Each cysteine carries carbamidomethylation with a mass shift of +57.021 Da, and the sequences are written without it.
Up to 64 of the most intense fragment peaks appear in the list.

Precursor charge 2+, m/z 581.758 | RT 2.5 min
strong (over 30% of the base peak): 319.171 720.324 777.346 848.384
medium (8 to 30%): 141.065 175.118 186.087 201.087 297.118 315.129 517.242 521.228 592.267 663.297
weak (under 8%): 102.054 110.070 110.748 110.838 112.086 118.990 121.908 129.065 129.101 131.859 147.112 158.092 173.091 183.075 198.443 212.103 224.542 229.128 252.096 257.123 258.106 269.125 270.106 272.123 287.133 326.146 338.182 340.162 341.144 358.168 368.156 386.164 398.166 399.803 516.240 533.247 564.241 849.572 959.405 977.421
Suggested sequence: GGAEAGGAASDGSR
Reliability: 99%
Mods: none | Chemical formula: C43H71N17O21 | Cleavages seen: 9 of 13
Annotation:
y9+ 777.346
y10+ 848.384
y8+ 720.324
y3+ 319.171
y6+ 592.267
b3+ 186.087
y5+ 521.228
int. AE 201.087
b4-H2O+ 297.118
y7+ 663.297
b4+ 315.129
y1+ 175.118
a4+ 287.133
y11+ 977.421
imm E 102.054
int. AE-CO 173.091
int. GAE 258.106
a5+ 358.168
b5+ 386.164
int. AEA 272.123
b5-H2O+ 368.156
int. AGGA 257.123
a3+ 158.092
int. GA 129.065
y11-H2O+ 959.405
int. AE-H2O 183.075
imm R-NH3 112.086

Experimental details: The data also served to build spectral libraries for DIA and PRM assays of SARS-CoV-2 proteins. Cleavage enzyme: trypsin. Instrument = Orbitrap Fusion Lumos.